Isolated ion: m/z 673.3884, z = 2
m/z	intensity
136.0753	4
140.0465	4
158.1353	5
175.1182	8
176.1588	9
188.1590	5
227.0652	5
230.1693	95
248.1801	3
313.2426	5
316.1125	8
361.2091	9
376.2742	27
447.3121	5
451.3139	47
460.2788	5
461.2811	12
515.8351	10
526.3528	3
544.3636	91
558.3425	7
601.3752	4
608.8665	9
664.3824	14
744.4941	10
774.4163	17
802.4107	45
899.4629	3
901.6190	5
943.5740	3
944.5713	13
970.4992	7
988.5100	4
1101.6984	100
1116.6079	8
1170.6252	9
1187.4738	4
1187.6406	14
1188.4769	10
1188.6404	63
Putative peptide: (+42.01)-SDEAK(+229.16)PAK(+229.16)
Assignment confidence: medium, 80%
Alternatives: (+42.01)-SDAEK(+229.16)PAK(+229.16) - very low, 15%
Ions assigned for the first candidate:
136.0753	4	none
140.0465	4	none
158.1353	5	none
175.1182	8	none
176.1588	9	none
188.1590	5	none
227.0652	5	b2-H2O
230.1693	95	cleaved tag
248.1801	3	none
313.2426	5	none
316.1125	8	DEA internal
361.2091	9	none
376.2742	27	y1
447.3121	5	y2
451.3139	47	y4(2+)
460.2788	5	none
461.2811	12	none
515.8351	10	none
526.3528	3	y3-H2O
544.3636	91	y3
558.3425	7	EAK(+229.16) internal
601.3752	4	none
608.8665	9	y7(2+)
664.3824	14	parent-H2O(2+)
744.4941	10	none
774.4163	17	a5
802.4107	45	b5
899.4629	3	b6
901.6190	5	y4
943.5740	3	none
944.5713	13	none
970.4992	7	b7
988.5100	4	none
1101.6984	100	y6
1116.6079	8	none
1170.6252	9	none
1187.4738	4	none
1187.6406	14	none
1188.4769	10	none
1188.6404	63	none

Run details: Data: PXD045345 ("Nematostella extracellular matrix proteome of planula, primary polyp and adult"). The sample is from Nematostella vectensis. The digestion used trypsin. Measured on Q Exactive.